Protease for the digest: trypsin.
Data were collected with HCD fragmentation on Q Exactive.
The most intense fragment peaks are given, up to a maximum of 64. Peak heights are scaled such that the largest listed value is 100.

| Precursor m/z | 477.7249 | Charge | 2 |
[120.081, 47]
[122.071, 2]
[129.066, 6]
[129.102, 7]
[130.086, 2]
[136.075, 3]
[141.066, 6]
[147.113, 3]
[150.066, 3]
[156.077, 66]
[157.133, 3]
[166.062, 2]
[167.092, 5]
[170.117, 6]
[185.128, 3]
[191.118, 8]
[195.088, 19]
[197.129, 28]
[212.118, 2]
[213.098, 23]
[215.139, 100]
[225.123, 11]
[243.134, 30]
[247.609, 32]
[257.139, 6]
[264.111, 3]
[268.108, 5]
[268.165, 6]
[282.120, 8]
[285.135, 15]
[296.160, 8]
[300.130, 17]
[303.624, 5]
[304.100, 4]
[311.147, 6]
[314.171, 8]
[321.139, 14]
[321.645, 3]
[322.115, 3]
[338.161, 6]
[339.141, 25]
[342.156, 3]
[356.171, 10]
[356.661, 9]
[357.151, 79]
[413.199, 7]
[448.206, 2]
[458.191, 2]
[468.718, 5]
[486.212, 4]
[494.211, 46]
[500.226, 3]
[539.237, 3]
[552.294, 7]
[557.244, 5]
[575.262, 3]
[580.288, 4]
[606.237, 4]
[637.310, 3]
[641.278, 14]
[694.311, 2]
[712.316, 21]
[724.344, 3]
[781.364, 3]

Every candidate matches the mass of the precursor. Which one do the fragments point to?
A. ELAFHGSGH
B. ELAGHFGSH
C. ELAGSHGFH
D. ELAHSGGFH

Candidate A.

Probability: 0.99
Labelled peaks:
156.077	y1 +H
213.098	y2 +G
300.130	y3 +S
357.151	y4 +G
494.211	y5 +H
247.609	y5^2
641.278	y6 +F
321.139	y6^2
712.316	y7 +A
356.661	y7^2
413.199	y8^2 +L
243.134	b2 +EL
314.171	b3 +A
195.088	y2-18
282.120	y3-18
339.141	y4-18
694.311	y7-18
225.123	b2-18
296.160	b3-18
580.288	b5-18
637.310	b6-18
724.344	b7-18
781.364	b8-18
215.139	a2
468.718	prec-18^2
157.133	internal LA-28
185.128	internal LA
257.139	internal FH-28
285.135	internal FH
342.156	internal FHG
356.171	internal AFH
120.081	imm(F)